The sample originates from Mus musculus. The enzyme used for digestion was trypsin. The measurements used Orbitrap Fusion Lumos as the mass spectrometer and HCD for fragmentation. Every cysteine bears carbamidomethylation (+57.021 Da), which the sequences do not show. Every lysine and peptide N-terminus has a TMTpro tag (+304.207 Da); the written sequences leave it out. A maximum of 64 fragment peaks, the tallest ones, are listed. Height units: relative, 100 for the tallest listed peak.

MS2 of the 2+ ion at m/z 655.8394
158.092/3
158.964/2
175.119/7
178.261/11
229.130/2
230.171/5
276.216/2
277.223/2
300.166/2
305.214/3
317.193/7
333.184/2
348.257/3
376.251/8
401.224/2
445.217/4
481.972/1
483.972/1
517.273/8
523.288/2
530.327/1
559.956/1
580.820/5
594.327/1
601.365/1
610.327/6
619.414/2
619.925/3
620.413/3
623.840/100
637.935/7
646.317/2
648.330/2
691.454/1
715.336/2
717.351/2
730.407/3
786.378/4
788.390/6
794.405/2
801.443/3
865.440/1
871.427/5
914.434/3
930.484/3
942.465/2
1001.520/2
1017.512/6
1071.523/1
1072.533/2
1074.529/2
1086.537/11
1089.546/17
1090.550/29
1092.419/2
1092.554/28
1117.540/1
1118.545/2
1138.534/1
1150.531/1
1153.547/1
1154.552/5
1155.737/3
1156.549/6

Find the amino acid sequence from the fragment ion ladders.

Precursor m/z = 655.8394, charge = 2+, neutral mass = 1309.664 Da.

In the y series, reading runs from the C-terminus and begins at water plus a proton (19.018):
y1 175.119: +156.101 = R
y3 317.193: +142.074 = tentatively A + A
y5 517.273: +200.080 = perhaps A + E (order unknown)
y6 646.317: +129.044 = E
y7 717.351: +71.034 = A
y8 788.390: +71.039 = A
From: last y ion; to: whole peptide (MH+); difference: 522.28 = perhaps A + M(+15.99), or M + S, after taking off the terminal +304.21 (order unknown)

For the b series, read from the N-terminus and start from a proton (1.007):
b1 376.251: +375.244 = A with the terminal +304.21
b2 523.288: +147.037 = M(+15.99)
b3 594.327: +71.039 = A
b5 794.405: +200.078 = perhaps A + E (order unknown)
b6 865.440: +71.035 = A

From b 865.440, y 317.193 and the neutral mass: 129.05 = E

That gives AM[Oxidation]AAEAE[142.074 Da]R; these steps do not settle the rest.

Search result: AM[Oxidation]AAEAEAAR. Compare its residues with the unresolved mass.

142.074 Da is AA, whose residues add up to 142.074.
Calculated mass 1309.662 Da; observed 1309.664 Da.

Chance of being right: 0.99
Annotated peaks:
mz,ion
158.092,y1-NH3
175.119,y1
229.130,y2-NH3
300.166,y3-NH3
305.214,whole tag
317.193,y3
348.257,a1
376.251,b1
517.273,y5
523.288,b2
530.327,b3-CH4SO
594.327,b3
601.365,b4-CH4SO
623.840,prec-CH4SO²⁺
646.317,y6
717.351,y7
730.407,b5-CH4SO
788.390,y8
794.405,b5
801.443,b6-CH4SO
865.440,b6
871.427,y9-CH4SO
930.484,b7-CH4SO
1001.520,b8-CH4SO
1118.545,b9-H2O